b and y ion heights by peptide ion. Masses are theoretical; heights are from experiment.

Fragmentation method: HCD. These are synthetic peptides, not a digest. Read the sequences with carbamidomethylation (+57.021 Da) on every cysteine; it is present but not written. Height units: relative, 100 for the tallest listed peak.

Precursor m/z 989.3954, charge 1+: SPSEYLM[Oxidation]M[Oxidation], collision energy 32
166.053	7	y1
185.092	20	b2
272.124	6	b3
313.089	100	y2
401.167	42	b4
426.173	37	y3
564.230	51	b5
589.236	15	y4
677.314	38	b6
824.349	11	b7
902.363	5	y7

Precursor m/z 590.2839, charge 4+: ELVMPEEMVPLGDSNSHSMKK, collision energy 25
147.113	2	y1
243.134	3	b2
342.202	2	b3
434.215	34	y12^3
459.727	1	y8^2
467.238	2	y13^3
545.751	7	y10^2
602.293	4	y11^2
629.298	15	y17^3
650.819	100	y12^2
672.978	3	y18^3
700.354	4	y13^2
765.874	3	y14^2
828.381	13	b7
830.395	3	y15^2
918.446	1	y8
943.443	1	y17^2
959.421	15	b8
1058.490	3	b9
1090.495	3	y10

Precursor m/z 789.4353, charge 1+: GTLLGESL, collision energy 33
132.102	12	y1
159.076	15	b2
219.134	58	y2
272.160	100	b3
348.177	8	y3
385.245	31	b4
405.198	12	y4
442.266	12	b5
518.282	31	y5
571.309	12	b6
631.366	8	y6
658.341	4	b7

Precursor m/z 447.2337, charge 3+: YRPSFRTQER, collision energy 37
175.119	45	y1
267.138	2	y4^2
320.172	21	b2
345.188	2	y5^2
404.217	3	b6^2
418.722	5	y6^2
432.220	13	y3
454.741	2	b7^2
462.238	15	y7^2
504.257	14	b4
510.765	100	y8^2
518.770	6	b8^2
533.268	28	y4
583.291	6	b9^2
651.325	4	b5

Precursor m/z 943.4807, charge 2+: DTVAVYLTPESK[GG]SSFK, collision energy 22
147.113	2	y1
217.082	2	b2
294.181	2	y2
316.150	10	b3
381.213	3	y3
387.187	46	b4
468.245	15	y4
486.256	45	b5
649.319	30	b6
700.856	8	y11^2
710.383	2	y5
750.391	12	y12^2
762.403	24	b7
785.909	13	y13^2
797.415	4	y6
835.443	7	y14^2
863.451	26	b8
885.967	1	y15^2
926.458	2	y7
1023.511	100	y8
1124.558	68	y9
1237.642	36	y10
1400.706	54	y11
1499.774	9	y12
1570.811	3	y13

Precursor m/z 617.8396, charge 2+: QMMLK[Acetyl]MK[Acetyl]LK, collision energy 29
147.113	26	y1
260.106	12	b2
260.197	11	y2
366.228	7	y5^2
391.147	9	b3
422.770	11	y6^2
430.302	29	y3
488.290	7	y7^2
561.343	75	y4
731.448	100	y5
844.532	59	y6
975.573	78	y7

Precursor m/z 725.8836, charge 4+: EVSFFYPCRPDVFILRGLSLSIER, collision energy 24
175.119	1	y1
229.118	15	b2
316.150	3	b3
463.219	2	b4
610.287	1	b5
624.367	2	y16^3
677.710	1	y17^3
710.061	100	y18^3
751.956	2	y13^2
764.416	66	y19^3
773.350	2	b6
813.439	67	y20^3
857.996	3	y15^2
862.461	16	y21^3
891.472	77	y22^3

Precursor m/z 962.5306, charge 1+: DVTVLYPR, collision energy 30
175.119	12	y1
272.172	41	y2
316.150	28	b3
415.219	48	b4
435.235	15	y3
528.303	40	b5
548.319	8	y4
847.504	100	y7

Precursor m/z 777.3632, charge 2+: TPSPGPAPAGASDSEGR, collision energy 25
199.108	6	b2
232.140	3	y2
286.140	4	b3
440.214	3	b5
448.215	5	y4
473.715	3	y10^2
557.760	5	y12^2
586.271	4	y13^2
608.304	7	b7
634.797	100	y14^2
650.274	2	y6
678.313	56	y15^2
721.311	1	y7
726.839	10	y16^2
849.370	1	y9
904.452	1	b11
946.422	22	y10
1017.460	1	y11
1106.511	3	b13
1114.512	6	y12
1171.534	5	y13
1268.587	11	y14
1322.586	2	b15
1355.619	7	y15